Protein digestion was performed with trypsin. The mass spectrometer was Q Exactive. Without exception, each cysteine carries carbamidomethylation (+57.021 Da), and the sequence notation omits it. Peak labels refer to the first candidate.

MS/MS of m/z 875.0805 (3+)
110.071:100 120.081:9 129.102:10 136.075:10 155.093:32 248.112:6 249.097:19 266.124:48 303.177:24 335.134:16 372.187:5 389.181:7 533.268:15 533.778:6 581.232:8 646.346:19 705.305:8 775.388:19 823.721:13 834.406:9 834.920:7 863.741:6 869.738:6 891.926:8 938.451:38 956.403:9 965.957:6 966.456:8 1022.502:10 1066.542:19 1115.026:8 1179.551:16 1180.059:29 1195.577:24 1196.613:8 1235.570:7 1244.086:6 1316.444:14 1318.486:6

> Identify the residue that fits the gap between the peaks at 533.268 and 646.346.
Here the gap is 113.078, a match for leucine or isoleucine (L/I) with its residue mass of 113.084.

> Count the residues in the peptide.
Its length is 20 residues.

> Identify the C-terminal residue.
It is arginine (R).

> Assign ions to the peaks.
110.071 → immonium H
266.124 → b(2)
938.451 → y(7)
1180.059 → y(18)^2+i
303.177 → y(2)
1195.577 → y(9)
1066.542 → y(8)
775.388 → y(6)
646.346 → y(5)
249.097 → b(2)-NH3
1179.551 → y(18)^2
533.268 → y(4)
136.075 → immonium Y
834.406 → y(12)^2
120.081 → immonium F
956.403 → b(8)
581.232 → b(5)
891.926 → y(13)^2
1115.026 → y(17)^2
533.778 → y(8)^2
248.112 → b(2)-H2O
372.187 → EK[+114.0429] internal

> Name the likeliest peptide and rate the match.
* HQEGEIFDTEK[+114.0429]EKYEITEQR, 99%